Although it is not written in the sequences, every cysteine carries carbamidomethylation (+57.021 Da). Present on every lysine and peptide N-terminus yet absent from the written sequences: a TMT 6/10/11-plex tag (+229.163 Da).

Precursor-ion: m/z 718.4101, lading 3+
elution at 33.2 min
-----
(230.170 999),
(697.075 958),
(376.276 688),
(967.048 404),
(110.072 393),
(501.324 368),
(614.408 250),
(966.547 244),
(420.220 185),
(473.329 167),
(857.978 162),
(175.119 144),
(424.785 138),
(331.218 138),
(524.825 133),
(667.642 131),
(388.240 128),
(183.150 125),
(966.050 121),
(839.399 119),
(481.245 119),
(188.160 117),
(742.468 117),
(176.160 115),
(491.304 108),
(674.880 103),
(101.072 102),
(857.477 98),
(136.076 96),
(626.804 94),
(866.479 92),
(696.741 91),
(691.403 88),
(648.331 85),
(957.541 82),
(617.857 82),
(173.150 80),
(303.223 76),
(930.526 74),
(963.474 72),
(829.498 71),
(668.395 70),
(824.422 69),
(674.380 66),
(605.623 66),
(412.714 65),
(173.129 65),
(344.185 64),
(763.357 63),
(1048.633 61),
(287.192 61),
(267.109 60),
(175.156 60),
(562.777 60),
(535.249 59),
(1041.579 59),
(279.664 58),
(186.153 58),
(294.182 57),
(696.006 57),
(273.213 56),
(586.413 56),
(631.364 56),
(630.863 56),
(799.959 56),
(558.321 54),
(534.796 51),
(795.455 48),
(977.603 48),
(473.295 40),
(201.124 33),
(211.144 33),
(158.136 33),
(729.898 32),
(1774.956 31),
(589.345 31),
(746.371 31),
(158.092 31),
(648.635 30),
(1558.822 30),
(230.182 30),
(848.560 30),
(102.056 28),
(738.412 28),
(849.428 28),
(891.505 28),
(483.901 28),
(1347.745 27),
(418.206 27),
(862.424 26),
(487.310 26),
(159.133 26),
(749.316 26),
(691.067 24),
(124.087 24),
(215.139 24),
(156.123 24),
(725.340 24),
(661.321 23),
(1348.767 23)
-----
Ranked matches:
- TGLLQSM[Oxidation]EAEKDK (prob. 0.99)
Modified residues: oxidation on M7; Monoisotopic mass: 2152.2018 Da; Explained intensity: 46%; Bonds covered: 12 of 12; From protein: Calcium-binding and coiled-coil domain-containing protein 1 (Calcoco1, Q8CGU1); Taxon: Mus musculus; Measured neutral mass: 2152.208 Da
Peak identities: 101.072 (imm. Q) | 102.056 (imm. E) | 230.170 (tag ion) | 303.223 (a_1) | 331.218 (b_1) | 376.276 (y_1) | 388.240 (b_2) | 424.785 (y_3++) | 473.295 (y_2-H2O) | 473.329 (a_3) | 491.304 (y_2) | 501.324 (b_3) | 524.825 (y_5++) | 586.413 (a_4) | 589.345 (y_6++) | 614.408 (b_4) | 697.075 (precursor-CH4SO+++) | 742.468 (b_5) | 829.498 (b_6) | 848.560 (y_3) | 977.603 (y_4) | 1041.579 (b_8-CH4SO) | 1048.633 (y_5) | 1347.745 (y_8-CH4SO)

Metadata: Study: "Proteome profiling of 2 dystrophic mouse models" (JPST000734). Sample: Mus musculus. The sample: strain: C57BL/6 background; material: tibialis anterior muscle; health: mixed: healthy and Duchenne muscular dystrophy models; time: 16 weeks of age; multiplexed genotypes: wild type, mdx, mdx52 (3 mice each); fraction: IEF fraction 71. Enzyme: trypsin. Acquisition details: instrument Q Exactive, fragmentation HCD.